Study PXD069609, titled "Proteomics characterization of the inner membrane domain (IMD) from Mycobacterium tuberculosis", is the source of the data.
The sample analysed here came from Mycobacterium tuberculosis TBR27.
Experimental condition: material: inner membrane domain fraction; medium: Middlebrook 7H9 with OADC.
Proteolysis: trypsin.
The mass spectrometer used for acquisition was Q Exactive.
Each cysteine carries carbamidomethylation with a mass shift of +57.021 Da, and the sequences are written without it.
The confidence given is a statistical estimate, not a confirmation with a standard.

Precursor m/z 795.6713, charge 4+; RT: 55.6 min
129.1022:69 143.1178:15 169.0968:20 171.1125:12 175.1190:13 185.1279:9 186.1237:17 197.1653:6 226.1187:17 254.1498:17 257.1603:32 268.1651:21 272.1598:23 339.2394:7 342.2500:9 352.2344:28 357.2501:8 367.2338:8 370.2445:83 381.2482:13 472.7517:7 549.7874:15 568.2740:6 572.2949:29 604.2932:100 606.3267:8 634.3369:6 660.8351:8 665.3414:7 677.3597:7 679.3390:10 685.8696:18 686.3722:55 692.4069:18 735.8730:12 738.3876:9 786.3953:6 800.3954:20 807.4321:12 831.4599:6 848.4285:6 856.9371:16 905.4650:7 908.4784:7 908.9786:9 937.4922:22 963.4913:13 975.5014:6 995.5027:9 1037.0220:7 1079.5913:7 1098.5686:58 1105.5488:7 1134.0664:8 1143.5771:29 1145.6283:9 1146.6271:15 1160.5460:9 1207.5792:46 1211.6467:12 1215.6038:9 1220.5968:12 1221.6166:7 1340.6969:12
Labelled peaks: y1 (175.1190), y6 (692.4069), y7 (807.4321), y8^2 (472.7517), y10 (1098.5686), y10^2 (549.7874), y11 (1211.6467), y11^2 (606.3267), y12 (1340.6969), y16^2 (908.4784), y19^2 (1037.0220), y20^2 (1105.5488), y21^2 (1134.0664), y22^2 (1215.6038), y23^3 (848.4285), y26^3 (937.4922), b3 (257.1603), b4 (370.2445), b4-H2O (352.2344), b8-NH3^2 (367.2338), b12-H2O (1146.6271), a4 (342.2500), internal-PAV (268.1651), internal-KIP (339.2394), internal-IPAV (381.2482), y16^2 13C (908.9786)
Hits:
* AGKIPAVLYGHGAEPQHLELPGHDYAAVLR (almost certain, 99%)
Modifications: none; Chemical formula: C145H223N41O40; Matched intensity: 40%; Cleavages seen: 15 of 29; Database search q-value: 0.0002; Measured neutral mass: 3178.656 Da; Residues the ladder does not order: A1-K3, P5-V7, G12-E14, P15-L18, P21-G22, Y25-L29